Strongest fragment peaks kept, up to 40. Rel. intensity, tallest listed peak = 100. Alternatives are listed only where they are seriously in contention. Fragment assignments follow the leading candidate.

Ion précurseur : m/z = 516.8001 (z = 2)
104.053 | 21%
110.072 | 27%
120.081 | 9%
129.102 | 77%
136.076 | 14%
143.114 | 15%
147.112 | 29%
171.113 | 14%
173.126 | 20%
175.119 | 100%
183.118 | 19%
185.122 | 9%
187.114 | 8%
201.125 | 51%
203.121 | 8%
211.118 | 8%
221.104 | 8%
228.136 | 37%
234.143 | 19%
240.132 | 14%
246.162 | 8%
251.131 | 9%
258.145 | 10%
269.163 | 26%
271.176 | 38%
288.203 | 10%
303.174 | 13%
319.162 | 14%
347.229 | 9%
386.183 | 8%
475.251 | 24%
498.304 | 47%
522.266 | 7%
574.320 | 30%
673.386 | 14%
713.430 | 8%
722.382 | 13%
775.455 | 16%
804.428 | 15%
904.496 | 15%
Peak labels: 147.112 = y1 | 234.143 = y2 | 347.229 = y3 | 775.455 = y7 | 904.496 = y8 | 258.145 = b2 | 129.102 = y1-H2O | 240.132 = b2-H2O
Putative peptide: KESILDLSK
Probability correct: 90%
Calculated monoisotopic mass: 1031.5863 Da | Precursor error: -0.6 ppm | Bond coverage: 5 of 8 | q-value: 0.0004 | Precursor neutral mass: 1031.586 Da | Residues whose order the peaks leave open: S3-D6
Probably mixed in: EVMVVGVGDK, 2+, precursor 516.77. Ions: 319.162 = y3 | 475.251 = y5 | 574.320 = y6 | 673.386 = y7 | 804.428 = y8

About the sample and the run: Source organism: Gallus gallus. Conditions of this sample: strain: specific-pathogen-free White Leghorn; material: spleen; time: 4 days post-infection. The digest was prepared with trypsin. Spectra from Q Exactive.